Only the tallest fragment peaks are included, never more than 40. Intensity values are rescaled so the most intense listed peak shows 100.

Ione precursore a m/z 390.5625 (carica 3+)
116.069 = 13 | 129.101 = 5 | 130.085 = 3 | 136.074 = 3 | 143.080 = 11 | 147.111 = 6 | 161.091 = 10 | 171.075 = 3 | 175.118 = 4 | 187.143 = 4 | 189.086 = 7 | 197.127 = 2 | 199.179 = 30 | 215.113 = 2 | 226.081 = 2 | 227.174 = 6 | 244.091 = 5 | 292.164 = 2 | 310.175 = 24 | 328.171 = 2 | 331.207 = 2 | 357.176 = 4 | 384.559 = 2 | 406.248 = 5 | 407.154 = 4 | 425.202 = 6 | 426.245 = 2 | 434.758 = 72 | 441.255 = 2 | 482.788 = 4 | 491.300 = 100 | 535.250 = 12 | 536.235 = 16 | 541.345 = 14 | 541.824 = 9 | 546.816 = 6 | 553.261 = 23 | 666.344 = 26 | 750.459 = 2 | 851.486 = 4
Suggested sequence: STLGNRPLVGR
Posterior probability: 99%
Theoretical neutral mass: 1168.6677 Da
Mass error: -1.7 ppm
Share of listed intensity explained: 53%
Bond coverage: 7 of 10
Observed mass: 1168.666 Da
Stretches of unproven order: N5-R6, P7-L8, V9-G10
What each peak is: 491.30 -> y9^2 | 434.76 -> y8^2 | 541.35 -> y5 | 161.09 -> a2 | 541.82 -> y10^2 | 189.09 -> b2 | 406.25 -> y7^2 | 851.49 -> y8-NH3 | 175.12 -> y1 | 482.79 -> y9-NH3^2 | 171.08 -> b2-H2O | 328.17 -> int GNR | 384.56 -> precursor-H2O^3 | 426.25 -> y8-NH3^2 | 331.21 -> y3 | 215.11 -> y2-NH3 | 441.26 -> int LGNR

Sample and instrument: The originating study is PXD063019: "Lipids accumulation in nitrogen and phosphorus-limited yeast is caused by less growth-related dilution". Organisms in this study: Yarrowia lipolytica and Rhodotorula toruloides. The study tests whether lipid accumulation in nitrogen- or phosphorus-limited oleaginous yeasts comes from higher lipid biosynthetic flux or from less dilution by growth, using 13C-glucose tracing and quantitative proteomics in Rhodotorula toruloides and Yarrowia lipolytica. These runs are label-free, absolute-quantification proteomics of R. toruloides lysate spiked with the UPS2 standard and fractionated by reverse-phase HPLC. Conditions of this sample: strain: IFO0880; material: cells; method: label-free data-dependent acquisition, Orbitrap Fusion Lumos. The peptides come from proteins digested with trypsin. Fragmentation by HCD.